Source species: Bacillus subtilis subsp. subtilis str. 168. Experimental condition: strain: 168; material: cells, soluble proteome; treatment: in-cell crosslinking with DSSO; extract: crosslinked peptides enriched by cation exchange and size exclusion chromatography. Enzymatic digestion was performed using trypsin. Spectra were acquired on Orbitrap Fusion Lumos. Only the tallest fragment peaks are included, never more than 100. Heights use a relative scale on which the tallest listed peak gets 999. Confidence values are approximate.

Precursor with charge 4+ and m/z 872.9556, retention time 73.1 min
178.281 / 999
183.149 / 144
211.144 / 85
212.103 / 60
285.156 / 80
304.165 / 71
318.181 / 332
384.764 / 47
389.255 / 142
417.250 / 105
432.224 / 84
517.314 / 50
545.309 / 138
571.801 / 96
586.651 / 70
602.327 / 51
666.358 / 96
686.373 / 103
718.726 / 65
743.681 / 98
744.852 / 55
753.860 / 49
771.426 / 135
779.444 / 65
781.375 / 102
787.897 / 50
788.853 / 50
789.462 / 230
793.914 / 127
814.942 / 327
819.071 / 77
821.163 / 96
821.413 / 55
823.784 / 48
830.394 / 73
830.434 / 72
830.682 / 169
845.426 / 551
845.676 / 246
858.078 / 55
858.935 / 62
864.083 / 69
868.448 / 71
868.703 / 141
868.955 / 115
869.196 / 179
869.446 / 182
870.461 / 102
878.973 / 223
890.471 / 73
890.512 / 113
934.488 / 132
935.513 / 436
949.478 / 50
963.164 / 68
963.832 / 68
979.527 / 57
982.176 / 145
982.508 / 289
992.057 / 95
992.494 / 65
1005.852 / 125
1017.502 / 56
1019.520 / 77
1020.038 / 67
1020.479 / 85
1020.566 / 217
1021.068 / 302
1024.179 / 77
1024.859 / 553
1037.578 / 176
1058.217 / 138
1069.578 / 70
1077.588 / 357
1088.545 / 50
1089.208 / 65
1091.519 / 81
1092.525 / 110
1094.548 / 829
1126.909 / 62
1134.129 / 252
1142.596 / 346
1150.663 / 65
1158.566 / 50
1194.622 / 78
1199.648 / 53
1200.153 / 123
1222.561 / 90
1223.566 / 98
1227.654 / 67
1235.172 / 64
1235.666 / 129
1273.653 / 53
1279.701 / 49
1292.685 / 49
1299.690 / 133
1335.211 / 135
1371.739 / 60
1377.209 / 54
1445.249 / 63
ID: IGFVGAGSMAEAMINGILQSGITKPEHIYITNR
Confidence: 0.99
Elemental formula: C154H250N42O46S2 | Calculated mass: 3487.7956 Da | Precursor error: -0.7 ppm | Bonds covered: 22 of 32 | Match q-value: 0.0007 | From protein: Pyrroline-5-carboxylate reductase 2 (proI, P54552) | Location: 4-36
Peak identities:
y29^3: 1024.86
y16^2: 935.51
y19^2: 1077.59
y9: 1142.60
b3: 318.18
y14^2: 814.94
y18^2 iso1: 1021.07
y27^3 iso1: 982.51
y20^2: 1134.13
y15^2: 878.97
y18^2: 1020.57
y31^4 iso1: 830.68
y27^3: 982.18
a4: 389.26
precursor-NH3^4: 868.70
b6: 545.31
y24^2: 1335.21
y13^2: 771.43
y23^2: 1299.69
y22^2 iso1: 1235.67
y28^3: 1005.85
y21^2 iso1: 1200.15
precursor-NH3^4 iso1: 868.96
b12 iso1: 1092.53
b4: 417.25
y11^2: 686.37
y15-NH3^2: 870.46
b13 iso1: 1223.57
y9^2: 571.80
y5: 666.36
y17^2: 992.06
b13: 1222.56
b11: 1020.48
b12: 1091.52
int ING: 285.16
y24^3: 890.47
y31^4: 830.43
int GFV: 304.17
precursor-H2O^4: 868.45
y26^3: 963.16
a11: 992.49
y6: 779.44
y19^3: 718.73
y22^2: 1235.17
y11: 1371.74
y21^2: 1199.65
b7: 602.33
a6: 517.31
y22^3: 823.78